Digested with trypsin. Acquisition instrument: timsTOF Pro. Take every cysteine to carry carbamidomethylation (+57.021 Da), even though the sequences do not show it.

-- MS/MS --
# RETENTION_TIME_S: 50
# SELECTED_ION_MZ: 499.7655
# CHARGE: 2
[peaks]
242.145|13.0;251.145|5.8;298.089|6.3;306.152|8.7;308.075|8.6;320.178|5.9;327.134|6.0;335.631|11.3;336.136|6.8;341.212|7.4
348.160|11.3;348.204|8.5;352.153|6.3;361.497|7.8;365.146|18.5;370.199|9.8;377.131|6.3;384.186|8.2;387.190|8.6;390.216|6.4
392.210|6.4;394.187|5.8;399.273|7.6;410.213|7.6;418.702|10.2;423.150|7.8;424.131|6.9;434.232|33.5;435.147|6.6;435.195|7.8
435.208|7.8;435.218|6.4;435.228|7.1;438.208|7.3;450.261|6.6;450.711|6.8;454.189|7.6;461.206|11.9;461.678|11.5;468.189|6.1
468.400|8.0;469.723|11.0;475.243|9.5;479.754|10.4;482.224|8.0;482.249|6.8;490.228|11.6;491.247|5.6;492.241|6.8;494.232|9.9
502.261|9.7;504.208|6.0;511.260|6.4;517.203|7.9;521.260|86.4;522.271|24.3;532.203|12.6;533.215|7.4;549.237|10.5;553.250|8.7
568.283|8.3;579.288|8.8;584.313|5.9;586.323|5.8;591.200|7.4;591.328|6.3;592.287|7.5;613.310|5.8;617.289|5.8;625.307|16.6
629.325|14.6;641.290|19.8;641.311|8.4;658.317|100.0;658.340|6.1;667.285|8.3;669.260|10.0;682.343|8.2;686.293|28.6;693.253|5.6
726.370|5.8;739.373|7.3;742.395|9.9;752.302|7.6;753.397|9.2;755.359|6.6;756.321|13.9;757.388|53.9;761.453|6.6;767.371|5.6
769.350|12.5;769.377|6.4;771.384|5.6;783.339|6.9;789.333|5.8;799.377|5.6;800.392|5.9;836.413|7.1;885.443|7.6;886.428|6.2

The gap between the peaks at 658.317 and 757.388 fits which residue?
The gap equals 99.071 and corresponds to valine (V), which has a residue mass of 99.068.

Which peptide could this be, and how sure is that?
IQVHSTASR [very high]

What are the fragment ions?
y4	434.23
y5	521.26
y6	658.32
y7	757.39
y8	885.44
b2	242.15
b3	341.21
y6-NH3	641.29
y7-H2O	739.37
y7-H2O++	370.20
p-NH3++	491.25